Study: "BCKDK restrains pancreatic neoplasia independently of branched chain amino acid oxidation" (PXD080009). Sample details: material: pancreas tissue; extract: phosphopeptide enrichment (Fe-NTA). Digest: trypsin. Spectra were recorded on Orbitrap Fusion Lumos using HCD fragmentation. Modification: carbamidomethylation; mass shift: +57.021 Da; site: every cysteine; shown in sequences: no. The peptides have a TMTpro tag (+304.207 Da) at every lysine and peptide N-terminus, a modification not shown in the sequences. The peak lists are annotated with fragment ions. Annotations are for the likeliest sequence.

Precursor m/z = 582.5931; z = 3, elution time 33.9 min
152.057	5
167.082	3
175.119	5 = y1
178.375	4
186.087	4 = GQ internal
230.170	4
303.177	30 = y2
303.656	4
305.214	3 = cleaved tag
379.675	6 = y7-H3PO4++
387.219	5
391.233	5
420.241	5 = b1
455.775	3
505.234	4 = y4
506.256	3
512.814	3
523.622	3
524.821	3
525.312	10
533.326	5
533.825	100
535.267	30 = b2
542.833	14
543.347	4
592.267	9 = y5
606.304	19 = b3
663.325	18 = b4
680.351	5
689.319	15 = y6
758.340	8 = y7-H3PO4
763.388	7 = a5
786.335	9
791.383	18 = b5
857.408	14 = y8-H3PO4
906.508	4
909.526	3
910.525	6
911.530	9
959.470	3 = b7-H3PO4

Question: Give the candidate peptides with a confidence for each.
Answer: DDAGQVS[Phospho]PSSDQR (99%)

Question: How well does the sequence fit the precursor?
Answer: The deviation from the calculated m/z of 582.5936 is -0.9 ppm.